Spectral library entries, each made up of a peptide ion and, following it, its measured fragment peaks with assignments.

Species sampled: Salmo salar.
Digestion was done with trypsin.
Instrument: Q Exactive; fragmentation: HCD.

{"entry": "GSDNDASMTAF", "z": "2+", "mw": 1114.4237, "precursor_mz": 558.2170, "ions": [[103.054, 5], [104.053, 9, "Imm-M"], [110.072, 5], [117.066, 4, "a2"], [120.081, 100, "Imm-F"], [127.050, 4, "b2-H2O"], [129.102, 6], [136.076, 5], [145.061, 6, "b2"], [145.097, 10, "internal TA-CO"], [166.086, 98, "y1"], [173.092, 16, "internal TA"], [175.119, 3], [185.165, 6], [191.118, 3], [199.086, 3], [215.085, 5, "internal MT-H2O"], [219.079, 4, "internal SM"], [230.077, 6, "internal DN"], [233.095, 3, "internal MT"], [237.123, 19, "y2"], [242.076, 4, "b3-H2O"], [281.129, 4], [286.123, 3], [302.118, 6, "internal SMT-H2O"], [320.129, 3, "internal SMT"], [345.104, 3, "internal DND"], [357.250, 3], [373.154, 4], [398.202, 3], [403.240, 3], [472.130, 3, "b5-NH3"], [472.288, 3], [489.156, 3, "b5"], [525.156, 4], [543.170, 3, "b6-NH3"], [560.192, 3, "b6"], [612.190, 3], [759.426, 5], [805.464, 3]]}
Confidence: 99%

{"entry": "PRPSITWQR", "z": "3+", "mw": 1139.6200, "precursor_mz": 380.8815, "ions": [[110.072, 32], [129.066, 14], [129.102, 36], [130.065, 16], [130.086, 24], [136.076, 50], [147.113, 35], [157.134, 14], [159.092, 69, "Imm-W"], [170.060, 25], [175.119, 72, "y1"], [187.108, 42], [205.630, 14], [219.626, 18, "b4^2"], [236.619, 15, "y3-NH3^2"], [249.160, 27], [253.166, 14], [254.161, 60, "b2"], [258.141, 15], [260.139, 19], [262.171, 44], [275.125, 35], [284.140, 14], [285.135, 16], [286.153, 26, "y2-NH3"], [303.178, 60, "y2"], [314.644, 15], [353.165, 14], [370.199, 61], [388.209, 28], [410.250, 21, "a4"], [420.235, 34, "b4-H2O"], [438.246, 100, "b4"], [486.304, 39], [489.257, 93, "y3"], [523.335, 52, "a5"], [551.330, 38, "b5"], [590.305, 85, "y4"], [649.367, 15], [657.371, 15]]}
Confidence: 99%

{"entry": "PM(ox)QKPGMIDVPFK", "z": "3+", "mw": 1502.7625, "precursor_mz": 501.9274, "ions": [[101.071, 10, "Imm-Q"], [104.053, 17, "Imm-M"], [120.081, 13, "Imm-F"], [129.102, 100, "y1-H2O"], [130.086, 51, "y1-NH3"], [136.076, 20], [147.113, 67, "y1"], [153.102, 26], [157.134, 16], [159.092, 8], [165.069, 9], [175.119, 15], [181.097, 13, "b2-CH4SO"], [185.128, 14], [187.107, 33], [187.144, 8], [217.134, 40, "internal PF-CO"], [239.150, 20], [240.134, 16], [245.096, 24, "b2"], [245.126, 19, "internal PF"], [271.147, 8], [294.181, 22, "y2"], [323.687, 9], [355.685, 13], [369.684, 13], [391.234, 78, "y3"], [436.229, 10], [475.741, 13], [480.594, 11, "p-CH4SO^3"], [490.305, 17, "y4"], [507.741, 39, "b9^2"], [514.233, 12, "internal PGMID"], [557.273, 15, "b10^2"], [575.315, 13], [605.331, 11, "y5"], [621.827, 9, "y11-NH3^2"], [819.433, 11], [906.479, 8, "y8"], [1003.516, 15, "y9"]]}
Confidence: 90%
Other candidates: P(ox)MQKPGMIDVPFK - 10%